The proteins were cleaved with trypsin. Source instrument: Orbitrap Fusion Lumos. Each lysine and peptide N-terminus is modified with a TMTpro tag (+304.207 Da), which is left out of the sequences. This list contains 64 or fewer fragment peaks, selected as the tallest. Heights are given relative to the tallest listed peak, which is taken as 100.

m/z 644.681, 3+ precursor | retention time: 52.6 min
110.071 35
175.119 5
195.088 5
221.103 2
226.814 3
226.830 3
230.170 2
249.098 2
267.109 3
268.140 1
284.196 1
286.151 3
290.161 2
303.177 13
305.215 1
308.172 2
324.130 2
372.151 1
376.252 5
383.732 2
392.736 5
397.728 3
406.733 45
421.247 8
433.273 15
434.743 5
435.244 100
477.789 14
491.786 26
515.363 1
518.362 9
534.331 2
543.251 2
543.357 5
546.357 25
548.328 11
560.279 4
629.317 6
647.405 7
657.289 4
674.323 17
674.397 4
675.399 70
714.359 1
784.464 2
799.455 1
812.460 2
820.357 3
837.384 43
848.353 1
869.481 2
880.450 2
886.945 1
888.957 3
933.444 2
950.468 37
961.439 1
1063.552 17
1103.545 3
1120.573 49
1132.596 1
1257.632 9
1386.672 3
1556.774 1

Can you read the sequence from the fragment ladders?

Precursor m/z = 644.681, charge = 3+, neutral mass = 1931.021 Da.

y series from the C-terminal end, starting value H2O + H+ (19.018):
y1 175.119: +156.101 = R
y2 303.177: +128.058 = Q
y4 560.279: +257.102 = a gap that fits A + W, or E + Q (order open)
y5 674.323: +114.044 = N
y6 837.384: +163.061 = Y
y7 950.468: +113.084 = L/I
y8 1063.552: +113.084 = L/I
y9 1120.573: +57.021 = G
y10 1257.632: +137.059 = H
y11 1386.672: +129.040 = E
y13 1556.774: +170.102 = a gap that fits A + V, or G + L/I (order open)
Remainder from the last y ion to MH+: 375.25 = A with the terminal +304.21

Starting from a proton (1.007), the b series reads from the N-terminus:
b1 376.252: +375.245 = A with the terminal +304.21
b2 433.273: +57.021 = G
b3 546.357: +113.084 = L/I
b4 675.399: +129.042 = E
b5 812.460: +137.061 = H
b6 869.481: +57.021 = G

Sequence with mass gaps: AGLEHGLLYN{257.102}QR. L is written for L/I.

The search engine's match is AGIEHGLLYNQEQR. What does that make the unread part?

- QE: calculated 257.101, observed 257.102
The peptide's calculated mass is 1931.019 Da.

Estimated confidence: 99%
Peaks accounted for:
y1: 175.119
y2: 303.177
y4: 560.279
y5: 674.323
y6: 837.384
y7: 950.468
y8: 1063.552
y9: 1120.573
y10: 1257.632
y10^2: 629.317
y11: 1386.672
y13: 1556.774
b1: 376.252
b2: 433.273
b3: 546.357
b4: 675.399
b5: 812.460
b5^2: 406.733
b6: 869.481
b6^2: 435.244
b7^2: 491.786
b8^2: 548.328
y2-NH3: 286.151
y4-NH3: 543.251
y5-NH3: 657.289
y6-NH3: 820.357
y7-NH3: 933.444
y9-NH3: 1103.545
b5-H2O^2: 397.728
a3: 518.362
a4: 647.405
a5: 784.464
int HG: 195.088
int EH-H2O: 249.098
int EH: 267.109
int GLL: 284.196
int HGL: 308.172
int EHG: 324.130
int NQE: 372.151
imm. H: 110.071
whole tag: 305.215